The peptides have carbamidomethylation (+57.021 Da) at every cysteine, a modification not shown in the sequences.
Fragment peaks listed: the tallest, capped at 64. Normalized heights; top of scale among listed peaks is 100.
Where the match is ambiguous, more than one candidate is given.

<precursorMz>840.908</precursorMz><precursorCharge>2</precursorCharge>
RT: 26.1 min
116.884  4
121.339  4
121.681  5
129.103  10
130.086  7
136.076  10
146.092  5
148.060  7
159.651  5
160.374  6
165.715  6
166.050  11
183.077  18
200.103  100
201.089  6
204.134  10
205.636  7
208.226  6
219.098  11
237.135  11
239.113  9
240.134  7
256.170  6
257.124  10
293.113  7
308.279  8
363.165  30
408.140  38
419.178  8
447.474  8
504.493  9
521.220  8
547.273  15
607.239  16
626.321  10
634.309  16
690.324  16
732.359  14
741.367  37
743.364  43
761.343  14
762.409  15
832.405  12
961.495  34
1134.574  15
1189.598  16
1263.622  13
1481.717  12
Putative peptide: AQYEDIAQKSKAEAE
Match probability: 0.99
Mods: none
Chemical formula: C71H113N19O28
Explained intensity: 61%
Bond coverage: 11 of 14
Protein's organism: Homo sapiens
Neutral mass: 1679.801 Da
Labelled peaks: 148.060 -> y1 | 219.098 -> y2 | 419.178 -> y4 | 547.273 -> y5 | 634.309 -> y6 | 762.409 -> y7 | 961.495 -> y9 | 1189.598 -> y11 | 1481.717 -> y13 | 741.367 -> y13 2+ | 200.103 -> b2 | 363.165 -> b3 | 607.239 -> b5 | 201.089 -> y2-H2O | 732.359 -> y13-H2O 2+ | 183.077 -> b2-NH3 | 832.405 -> precursor-NH3 2+ | 293.113 -> int. YE | 408.140 -> int. YED | 136.076 -> imm. Y

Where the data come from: The sample is from Homo sapiens. Fragmentation mode: HCD.